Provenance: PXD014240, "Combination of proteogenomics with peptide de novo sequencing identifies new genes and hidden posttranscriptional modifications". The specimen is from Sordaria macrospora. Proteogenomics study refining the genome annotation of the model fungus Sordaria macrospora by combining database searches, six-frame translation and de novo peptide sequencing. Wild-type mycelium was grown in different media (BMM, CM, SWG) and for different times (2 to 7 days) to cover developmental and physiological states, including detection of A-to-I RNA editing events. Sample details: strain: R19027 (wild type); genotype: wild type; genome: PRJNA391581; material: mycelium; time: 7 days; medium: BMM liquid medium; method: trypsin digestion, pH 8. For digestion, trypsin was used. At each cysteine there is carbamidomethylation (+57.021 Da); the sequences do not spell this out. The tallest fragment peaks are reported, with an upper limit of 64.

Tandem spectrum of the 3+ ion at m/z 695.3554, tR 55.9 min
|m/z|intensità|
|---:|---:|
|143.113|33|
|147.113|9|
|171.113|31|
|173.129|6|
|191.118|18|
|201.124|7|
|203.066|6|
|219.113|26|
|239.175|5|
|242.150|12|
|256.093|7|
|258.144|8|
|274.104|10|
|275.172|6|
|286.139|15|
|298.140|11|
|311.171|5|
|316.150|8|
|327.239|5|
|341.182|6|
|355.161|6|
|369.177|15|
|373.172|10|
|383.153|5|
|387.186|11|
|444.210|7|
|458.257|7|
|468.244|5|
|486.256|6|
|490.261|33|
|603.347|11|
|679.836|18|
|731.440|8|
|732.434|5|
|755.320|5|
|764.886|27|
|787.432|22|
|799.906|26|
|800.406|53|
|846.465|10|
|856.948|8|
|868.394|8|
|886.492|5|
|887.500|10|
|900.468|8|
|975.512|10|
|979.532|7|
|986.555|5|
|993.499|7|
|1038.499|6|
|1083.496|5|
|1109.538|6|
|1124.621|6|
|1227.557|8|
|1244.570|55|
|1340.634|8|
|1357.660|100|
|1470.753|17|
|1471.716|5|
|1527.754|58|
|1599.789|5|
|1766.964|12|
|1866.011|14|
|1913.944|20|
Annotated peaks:
y1 147.113
b2 171.113
b4-H2O 311.171
y4 468.244
y7 755.320
b15-H2O++ 799.906
b15-NH3++ 800.406
y13 1470.753
b15-NH3 1599.789
y17 1913.944
Peptide candidates:
* VATGERDKLLVFGDDYASK - more likely than not
Observed mass: 2083.044 Da